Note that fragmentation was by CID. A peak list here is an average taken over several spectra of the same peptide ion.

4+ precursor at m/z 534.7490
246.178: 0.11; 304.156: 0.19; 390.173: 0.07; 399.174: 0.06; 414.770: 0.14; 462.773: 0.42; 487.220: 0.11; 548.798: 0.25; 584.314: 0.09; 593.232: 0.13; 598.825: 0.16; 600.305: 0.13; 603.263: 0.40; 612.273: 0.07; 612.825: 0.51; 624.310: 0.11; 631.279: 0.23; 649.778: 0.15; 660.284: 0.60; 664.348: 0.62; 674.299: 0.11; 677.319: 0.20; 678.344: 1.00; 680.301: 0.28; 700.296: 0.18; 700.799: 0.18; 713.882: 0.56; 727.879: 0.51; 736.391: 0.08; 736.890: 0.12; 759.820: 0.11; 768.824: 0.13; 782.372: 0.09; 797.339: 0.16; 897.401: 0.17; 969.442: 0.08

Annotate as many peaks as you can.
y_2 at 304.156, y_7-18^2 at 390.173, y_7^2 at 399.174, b_5 at 487.220, y_11^2 at 593.232, b_6 at 600.305, y_5 at 603.263, y_17^3 at 612.273, y_18^3 at 631.279, y_12^2 at 649.778, y_6 at 660.284, y_19^3 at 680.301, y_13^2 at 700.296, y_13^2+i at 700.799, y_14-18^2 at 759.820, y_14^2 at 768.824, y_7 at 797.339

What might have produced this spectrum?
1. PFGANIHTLGSEDHGPSDER (high, 99%)

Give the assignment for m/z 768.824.
At m/z 768.824: y_14^2, corresponding to the last 14 residues (HTLGSEDHGPSDER), charge 2+.